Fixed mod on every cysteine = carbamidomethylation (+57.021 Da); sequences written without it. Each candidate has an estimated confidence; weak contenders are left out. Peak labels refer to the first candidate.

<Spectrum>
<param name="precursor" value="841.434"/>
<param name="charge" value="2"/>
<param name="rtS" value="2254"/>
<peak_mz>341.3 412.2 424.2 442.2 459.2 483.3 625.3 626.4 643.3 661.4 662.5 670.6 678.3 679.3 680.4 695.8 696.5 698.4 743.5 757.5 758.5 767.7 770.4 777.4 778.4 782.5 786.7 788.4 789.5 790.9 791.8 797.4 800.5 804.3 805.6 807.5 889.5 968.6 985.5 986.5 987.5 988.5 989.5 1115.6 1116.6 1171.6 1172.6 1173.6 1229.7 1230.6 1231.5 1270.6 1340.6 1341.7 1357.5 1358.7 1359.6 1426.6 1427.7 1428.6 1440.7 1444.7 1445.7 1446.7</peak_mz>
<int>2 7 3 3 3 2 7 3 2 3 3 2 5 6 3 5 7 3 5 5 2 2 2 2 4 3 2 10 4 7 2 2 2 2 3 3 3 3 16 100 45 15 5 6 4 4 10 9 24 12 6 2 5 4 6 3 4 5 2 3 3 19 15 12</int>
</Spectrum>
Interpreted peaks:
341.3 → y3
412.2 → y4
625.3 → y6
626.4 → y6 iso1
678.3 → b7-H2O
679.3 → b7-NH3
680.4 → b7-NH3 iso1
770.4 → y7-H2O
788.4 → y7
789.5 → y7 iso1
790.9 → y15++
889.5 → y8
968.6 → y9-H2O
986.5 → y9
987.5 → y9 iso1
1115.6 → y10
1116.6 → y10 iso1
1171.6 → b11
1172.6 → y11
1173.6 → y11 iso1
1229.7 → y12
1230.6 → y12 iso1
1270.6 → b12
1340.6 → y13-NH3
1426.6 → y14-H2O
1440.7 → b14
1444.7 → y14
1445.7 → y14 iso1
Best match: TK(+8.01)SQGGEPTYNVAVGR(+10.01) (confident)
Elemental formula: C58[13C]12H114N16[15N]6O25
Bonds covered: 13 of 15
Protein: Profilin-2 (PFN2, P35080)
Position in protein: 90-105
Taxon: Homo sapiens
Neutral mass: 1680.853 Da
Residues the ladder does not order: S3-Q4, G15-R16

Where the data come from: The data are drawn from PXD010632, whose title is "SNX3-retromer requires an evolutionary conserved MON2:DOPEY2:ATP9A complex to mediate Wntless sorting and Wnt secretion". The sample comes from Homo sapiens. Experimental condition: strain: RPE-1; material: cell lysate; extract: GFP nanotrap immunoprecipitation; silac channels: GFP (light), GFP-SNX3 (medium), GFP-SNX12 (heavy). Protease for the digest: trypsin. The fragmentation method was CID, and the measurements were made on LTQ Orbitrap Velos. Fragment tolerance: 0.5 m/z.